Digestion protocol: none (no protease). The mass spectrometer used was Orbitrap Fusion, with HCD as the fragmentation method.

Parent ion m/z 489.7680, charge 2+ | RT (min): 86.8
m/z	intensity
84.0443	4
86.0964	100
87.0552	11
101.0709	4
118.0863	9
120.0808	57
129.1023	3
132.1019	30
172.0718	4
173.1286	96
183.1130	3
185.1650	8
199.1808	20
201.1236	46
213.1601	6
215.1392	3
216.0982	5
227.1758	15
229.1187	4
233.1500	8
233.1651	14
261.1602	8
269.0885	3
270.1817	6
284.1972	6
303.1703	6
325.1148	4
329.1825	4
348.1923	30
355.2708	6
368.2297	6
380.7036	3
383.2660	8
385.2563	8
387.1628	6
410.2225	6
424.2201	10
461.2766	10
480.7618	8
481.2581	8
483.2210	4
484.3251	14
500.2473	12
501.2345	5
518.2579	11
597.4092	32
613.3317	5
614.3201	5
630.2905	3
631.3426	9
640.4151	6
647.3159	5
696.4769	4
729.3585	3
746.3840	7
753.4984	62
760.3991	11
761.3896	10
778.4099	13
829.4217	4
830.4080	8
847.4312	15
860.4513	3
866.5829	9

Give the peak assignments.
86.0964 -> imm. L/I, 87.0552 -> imm. N, 120.0808 -> imm. F, 132.1019 -> y1, 172.0718 -> int(GN), 173.1286 -> a2, 183.1130 -> b2-H2O, 201.1236 -> b2, 215.1392 -> y2-H2O, 216.0982 -> int(NT), 233.1500 -> y2, 233.1651 -> int(LF-CO), 261.1602 -> int(LF), 329.1825 -> y3-H2O, 348.1923 -> b3, 387.1628 -> int(GNNT), 461.2766 -> b4, 480.7618 -> precursor-H2O^2+, 481.2581 -> precursor-NH3^2+, 500.2473 -> y5-H2O, 501.2345 -> y5-NH3, 518.2579 -> y5, 613.3317 -> y6-H2O, 631.3426 -> y6, 729.3585 -> b7-NH3, 746.3840 -> b7, 760.3991 -> y7-H2O, 761.3896 -> y7-NH3, 778.4099 -> y7, 829.4217 -> b8-H2O, 830.4080 -> b8-NH3, 847.4312 -> b8

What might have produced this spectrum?
1. SLFLGNNTI | 0.99
Likely also present: ILGVLVPRL, charge 2, m/z 490.34; its peaks: 227.1758 -> b2, 284.1972 -> b3, 383.2660 -> b4, 385.2563 -> y3, 484.3251 -> y4, 597.4092 -> y5, 696.4769 -> y6, 753.4984 -> y7, 866.5829 -> y8